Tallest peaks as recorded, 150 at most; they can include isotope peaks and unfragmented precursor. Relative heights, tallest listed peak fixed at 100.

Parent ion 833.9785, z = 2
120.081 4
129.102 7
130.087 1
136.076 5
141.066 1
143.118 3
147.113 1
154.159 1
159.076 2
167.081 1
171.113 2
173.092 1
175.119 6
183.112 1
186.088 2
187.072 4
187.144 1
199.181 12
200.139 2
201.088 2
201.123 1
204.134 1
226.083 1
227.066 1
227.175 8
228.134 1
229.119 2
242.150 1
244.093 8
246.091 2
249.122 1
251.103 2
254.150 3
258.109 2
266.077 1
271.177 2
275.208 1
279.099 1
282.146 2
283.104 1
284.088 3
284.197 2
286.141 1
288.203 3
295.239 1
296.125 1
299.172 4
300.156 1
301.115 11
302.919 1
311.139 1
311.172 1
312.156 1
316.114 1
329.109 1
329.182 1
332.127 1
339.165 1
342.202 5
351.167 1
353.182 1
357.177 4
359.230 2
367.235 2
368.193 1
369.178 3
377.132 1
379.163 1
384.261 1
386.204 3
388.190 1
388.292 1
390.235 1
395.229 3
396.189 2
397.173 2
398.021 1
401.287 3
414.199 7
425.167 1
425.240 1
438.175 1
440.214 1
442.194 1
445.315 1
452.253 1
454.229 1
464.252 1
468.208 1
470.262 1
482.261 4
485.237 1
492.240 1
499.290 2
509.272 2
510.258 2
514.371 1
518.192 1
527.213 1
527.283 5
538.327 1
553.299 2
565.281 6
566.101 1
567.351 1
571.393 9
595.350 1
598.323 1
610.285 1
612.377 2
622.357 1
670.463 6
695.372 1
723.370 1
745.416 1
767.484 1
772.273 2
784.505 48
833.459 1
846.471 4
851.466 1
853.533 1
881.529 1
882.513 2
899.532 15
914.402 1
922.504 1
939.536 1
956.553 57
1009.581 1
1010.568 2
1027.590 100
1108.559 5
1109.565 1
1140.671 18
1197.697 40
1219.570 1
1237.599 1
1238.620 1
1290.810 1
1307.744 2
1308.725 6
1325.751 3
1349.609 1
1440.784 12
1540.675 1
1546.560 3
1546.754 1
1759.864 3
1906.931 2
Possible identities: {"LLDQGIAGDNVGLLLR": "99%"}
Mods: none
Calculated mass: 1665.9414 Da
Backbone bonds with an ion: 14 of 15
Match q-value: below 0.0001
Order not fixed by the main ion series: none
Interpreted peaks: 175.119 is y_1; 288.203 is y_2; 401.287 is y_3; 514.371 is y_4; 571.393 is y_5; 670.463 is y_6; 784.505 is y_7; 899.532 is y_8; 956.553 is y_9; 1027.590 is y_10; 1140.671 is y_11; 1197.697 is y_12; 1325.751 is y_13; 1440.784 is y_14; 227.175 is b_2; 342.202 is b_3; 470.262 is b_4; 527.283 is b_5; 271.177 is y_2-NH3; 384.261 is y_3-NH3; 767.484 is y_7-NH3; 882.513 is y_8-NH3; 1009.581 is y_10-H2O; 1010.568 is y_10-NH3; 1307.744 is y_13-H2O; 1308.725 is y_13-NH3; 452.253 is b_4-H2O; 509.272 is b_5-H2O; 510.258 is b_5-NH3; 622.357 is b_6-H2O; 199.181 is a_2; 499.290 is a_5; 143.118 is GI-CO internal; 171.113 is GI internal; 186.088 is QG internal; 201.123 is LD-CO internal; 229.119 is LD internal; 242.150 is GIA internal; 244.093 is DQ internal; 284.197 is GLL internal; 299.172 is QGI internal; 301.115 is DQG internal; 357.177 is LDQ internal; 414.199 is LDQG internal
Probable co-eluting peptide: ADAEMMNITGIDYFTLGNHEFDTGNEGLKK, 4+, precursor 833.64. Ions: 147.113 is y_1; 187.072 is b_2; 258.109 is b_3; 275.208 is y_2; 388.292 is y_3; 445.315 is y_4; 518.192 is b_5; 745.416 is y_7; 846.471 is y_8; 1108.559 is y_10; 1237.599 is y_11; 1759.864 is y_16; 1906.931 is y_17

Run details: Sample conditions: organism: Treponema phagedenis; material: cell pellet. Protease: trypsin. The spectra were recorded on Q Exactive.